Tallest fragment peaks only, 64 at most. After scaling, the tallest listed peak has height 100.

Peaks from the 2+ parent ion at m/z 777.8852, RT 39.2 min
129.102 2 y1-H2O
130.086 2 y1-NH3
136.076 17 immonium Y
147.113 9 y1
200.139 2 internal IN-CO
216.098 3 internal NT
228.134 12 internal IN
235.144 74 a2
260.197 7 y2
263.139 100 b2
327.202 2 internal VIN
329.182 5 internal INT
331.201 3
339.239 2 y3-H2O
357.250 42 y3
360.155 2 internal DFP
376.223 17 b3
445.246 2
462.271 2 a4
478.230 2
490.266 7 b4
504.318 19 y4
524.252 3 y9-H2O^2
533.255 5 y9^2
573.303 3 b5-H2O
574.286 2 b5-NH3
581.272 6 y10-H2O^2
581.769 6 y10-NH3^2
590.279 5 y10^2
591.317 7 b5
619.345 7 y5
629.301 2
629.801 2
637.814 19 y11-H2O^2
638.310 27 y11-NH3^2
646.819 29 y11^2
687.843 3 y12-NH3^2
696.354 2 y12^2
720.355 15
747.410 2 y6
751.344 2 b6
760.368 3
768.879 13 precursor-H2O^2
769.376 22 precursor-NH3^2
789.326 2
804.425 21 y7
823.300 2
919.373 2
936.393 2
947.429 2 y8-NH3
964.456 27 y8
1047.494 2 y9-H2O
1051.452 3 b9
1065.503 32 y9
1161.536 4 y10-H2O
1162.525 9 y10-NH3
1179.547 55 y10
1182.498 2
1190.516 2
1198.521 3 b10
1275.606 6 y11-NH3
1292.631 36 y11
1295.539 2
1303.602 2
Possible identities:
1. YVINTC[+57.0215]GQDFPLK (confidence 0.99)
Molecular formula: C70H107N17O21S
Mass error: +0.7 ppm
Matched intensity: 94%
Measured neutral mass: 1553.756 Da

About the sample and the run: Sample details: run type: standard. The experiment used HCD for fragmentation. The peptides are synthetic standards.